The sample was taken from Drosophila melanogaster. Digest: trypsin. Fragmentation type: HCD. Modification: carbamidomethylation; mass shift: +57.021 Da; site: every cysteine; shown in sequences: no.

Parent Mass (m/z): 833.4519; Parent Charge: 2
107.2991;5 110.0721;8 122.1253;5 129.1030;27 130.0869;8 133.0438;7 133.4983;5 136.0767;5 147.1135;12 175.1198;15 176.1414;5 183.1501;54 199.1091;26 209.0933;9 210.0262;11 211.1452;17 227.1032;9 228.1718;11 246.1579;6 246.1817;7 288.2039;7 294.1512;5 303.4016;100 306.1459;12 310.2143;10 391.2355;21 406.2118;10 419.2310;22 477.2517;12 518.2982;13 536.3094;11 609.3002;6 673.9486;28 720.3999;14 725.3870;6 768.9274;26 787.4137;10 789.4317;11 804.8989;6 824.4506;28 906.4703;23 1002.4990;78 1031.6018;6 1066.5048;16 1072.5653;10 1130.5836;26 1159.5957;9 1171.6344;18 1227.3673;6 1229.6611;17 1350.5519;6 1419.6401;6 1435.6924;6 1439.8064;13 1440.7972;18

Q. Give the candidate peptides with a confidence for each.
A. {"EPPIVKPEEAVACVK": "99%"}

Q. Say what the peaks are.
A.
129.1030,y1-H2O
130.0869,y1-NH3
133.0438,Imm-C(cam)
147.1135,y1
183.1501,internal PI-CO
199.1091,a2
209.0933,b2-H2O
211.1452,internal PI
227.1032,b2
228.1718,y2-H2O
246.1817,y2
306.1459,b3-H2O
310.2143,internal PIV
406.2118,y3
419.2310,b4-H2O
477.2517,y4
518.2982,b5-H2O
536.3094,b5
720.3999,y13^2
768.9274,y14^2
824.4506,p-H2O^2
1002.4990,y9
1072.5653,b10-H2O
1130.5836,y10
1171.6344,b11-H2O
1229.6611,y11
1439.8064,y13
1440.7972,y13 isotope

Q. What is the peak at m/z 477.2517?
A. It is y4 at m/z 477.2517: the last 4 residues (ACVK), charge 1+.